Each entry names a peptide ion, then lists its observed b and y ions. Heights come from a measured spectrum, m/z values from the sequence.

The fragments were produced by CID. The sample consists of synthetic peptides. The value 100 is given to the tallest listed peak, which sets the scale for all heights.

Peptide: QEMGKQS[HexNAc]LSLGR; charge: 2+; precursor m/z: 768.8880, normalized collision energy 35
232.140	11	y2
258.108	6	b2
345.224	12	y3
389.149	11	b3
432.257	50	y4
446.170	3	b4
545.341	29	y5
546.306	8	y8^2
574.265	28	b5
640.337	100	y10^2
653.321	3	b10^2
681.832	4	b11^2
702.324	9	b6
704.859	7	y11^2
835.452	48	y6
963.511	89	y7
1091.605	11	y8
1105.519	6	b8
1148.627	41	y9
1279.667	20	y10
1305.635	5	b10
1362.657	4	b11
1408.710	2	y11

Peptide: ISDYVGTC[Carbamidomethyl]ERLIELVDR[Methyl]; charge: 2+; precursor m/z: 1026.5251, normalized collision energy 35
479.214	1	b4
516.314	10	y4
591.266	1	b10^2
635.304	4	b6
645.357	2	y5
658.853	2	y10^2
709.377	1	y11^2
758.441	2	y6
768.872	1	b13^2
787.422	5	y13^2
868.954	100	y14^2
871.525	5	y7
874.948	2	b15^2
926.467	7	y15^2
932.461	3	b16^2
969.983	2	y16^2
1181.526	3	b10
1294.610	2	b11
1407.694	5	b12
1536.736	13	b13
1649.820	2	b14
1748.889	2	b15
1863.916	23	b16

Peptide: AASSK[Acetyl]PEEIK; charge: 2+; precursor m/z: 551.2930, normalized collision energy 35
230.114	4	b3
260.197	7	y2
317.146	4	b4
389.239	4	y3
393.224	2	y6^2
436.740	9	y7^2
478.240	2	b9^2
480.256	100	y8^2
487.251	31	b5
515.774	9	y9^2
518.282	7	y4
615.335	86	y5
713.346	2	b7
785.440	15	y6
842.389	8	b8
872.472	13	y7
955.473	12	b9
959.504	16	y8

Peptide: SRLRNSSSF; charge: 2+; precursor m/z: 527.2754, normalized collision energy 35
166.086	62	y1
244.140	38	b2
253.118	88	y2
257.166	25	b4^2
314.188	50	b5^2
340.150	25	y3
349.167	25	y6^2
357.224	38	b3
401.220	38	b7^2
427.182	38	y4
444.736	100	b8^2
483.759	25	y8^2
513.326	38	b4
697.326	88	y6
810.410	100	y7

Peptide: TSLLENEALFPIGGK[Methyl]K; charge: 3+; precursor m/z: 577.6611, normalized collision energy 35
189.087	6	b2
302.171	4	b3
307.205	1	y6^2
380.739	2	y7^2
403.266	2	y4
415.255	4	b4
437.281	1	y8^2
472.800	2	y9^2
516.350	2	y5
537.321	2	y10^2
544.298	4	b5
594.343	12	y11^2
613.403	4	y6
658.341	1	b6
658.864	51	y12^2
715.406	72	y13^2
760.472	2	y7
771.948	100	y14^2
792.935	1	b15^2
815.464	6	y15^2
971.504	1	b9

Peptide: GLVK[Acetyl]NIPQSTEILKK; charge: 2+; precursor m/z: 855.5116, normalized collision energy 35
270.181	2	b3
388.292	2	y3
440.287	4	b4
501.376	2	y4
522.308	1	y9^2
554.330	3	b5
630.419	2	y5
635.872	1	y11^2
667.414	15	b6
720.925	16	y12^2
731.466	3	y6
764.466	1	b7
770.459	14	y13^2
782.459	2	b14^2
818.498	4	y7
827.001	3	y14^2
946.557	1	y8
1043.609	100	y9
1156.694	11	y10
1209.647	3	b11
1270.737	19	y11
1322.731	2	b12
1435.816	4	b13
1440.842	3	y12
1563.911	2	b14

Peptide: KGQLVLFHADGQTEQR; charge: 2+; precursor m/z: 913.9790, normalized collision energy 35
303.178	9	y2
314.182	1	b3
427.266	3	b4
432.220	1	y3
521.239	2	y9^2
526.335	14	b5
533.268	5	y4
583.819	1	b11^2
594.773	2	y10^2
639.419	14	b6
651.315	1	y11^2
661.326	2	y5
700.849	3	y12^2
718.348	100	y6
757.392	2	y13^2
762.894	2	b14^2
786.487	30	b7
821.421	6	y14^2
826.923	2	b15^2
833.375	21	y7
849.932	40	y15^2
904.412	61	y8
923.546	13	b8
994.583	15	b9
1041.471	71	y9
1109.610	64	b10
1166.632	2	b11
1188.539	60	y10
1294.690	7	b12
1301.623	53	y11
1395.738	2	b13
1400.692	14	y12
1513.776	4	y13
1524.781	11	b14
1652.839	4	b15

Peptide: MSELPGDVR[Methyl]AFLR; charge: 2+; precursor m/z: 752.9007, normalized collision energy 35
288.203	2	y2
348.122	12	b3
388.250	100	y6^2
435.271	3	y3
445.764	3	y7^2
461.206	12	b4
474.275	1	y8^2
500.250	2	b9^2
506.309	13	y4
522.801	27	y9^2
535.769	1	b10^2
558.259	2	b5
579.343	65	y10^2
609.303	4	b11^2
643.864	9	y11^2
665.845	2	b12^2
676.425	2	y5
687.380	24	y12^2
730.308	26	b7
775.494	50	y6
829.376	1	b8
890.521	2	y7
947.542	3	y8
999.493	4	b9
1044.595	14	y9
1070.530	2	b10
1157.679	1	y10
1217.598	2	b11
1286.722	1	y11
1330.682	13	b12

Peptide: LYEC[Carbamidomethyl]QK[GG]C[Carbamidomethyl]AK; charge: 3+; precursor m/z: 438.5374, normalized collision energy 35
147.113	2	y1
218.150	1	y2
277.155	12	b2
310.663	4	y4^2
374.692	2	y5^2
378.181	10	y3
406.197	4	b3
454.707	12	y6^2
468.716	2	b6^2
519.229	57	y7^2
548.731	1	b7^2
566.228	2	b4
584.250	3	b8^2
600.760	100	y8^2
620.318	6	y4
694.286	1	b5
748.377	1	y5

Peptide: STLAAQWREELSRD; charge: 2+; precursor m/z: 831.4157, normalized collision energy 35
290.146	7	y2
302.171	3	b3
373.208	4	b4
377.178	5	y3
444.245	5	b5
452.728	2	y7^2
490.262	26	y4
522.267	1	b9^2
545.767	5	y8^2
572.304	4	b6
609.797	4	y9^2
619.305	22	y5
643.330	4	b11^2
645.315	12	y10^2
680.834	16	y11^2
686.846	2	b12^2
737.376	11	y12^2
748.347	20	y6
758.383	7	b7
764.897	100	b13^2
787.900	41	y13^2
904.448	1	y7
914.484	11	b8
1043.527	23	b9
1090.528	4	y8
1172.569	40	b10
1218.586	1	y9
1285.654	11	b11
1289.623	1	y10
1372.686	15	b12

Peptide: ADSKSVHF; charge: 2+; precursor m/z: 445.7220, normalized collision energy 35
166.086	6	y1
187.071	6	b2
274.103	2	b3
303.145	9	y2
309.174	2	y5^2
352.690	100	y6^2
363.182	36	b7^2
402.198	4	b4
410.203	12	y7^2
489.230	18	b5
588.299	6	b6
617.341	4	y5
704.373	10	y6
725.358	8	b7

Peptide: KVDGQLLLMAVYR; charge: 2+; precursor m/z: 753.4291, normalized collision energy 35
228.171	4	b2
321.184	5	b6^2
338.182	12	y2
343.198	22	b3
400.219	4	b4
434.269	1	b8^2
437.251	14	y3
489.794	1	y8^2
499.789	1	b9^2
508.288	35	y4
528.278	12	b5
535.307	1	b10^2
582.334	2	y10^2
584.842	2	b11^2
639.328	74	y5
641.362	23	b6
666.373	2	b12^2
689.382	4	y12^2
865.496	83	y7
867.530	28	b8
978.581	68	y8
998.570	15	b9
1069.607	12	b10
1106.639	15	y9
1163.661	87	y10
1168.676	16	b11
1278.688	100	y11
1331.739	8	b12
1377.756	39	y12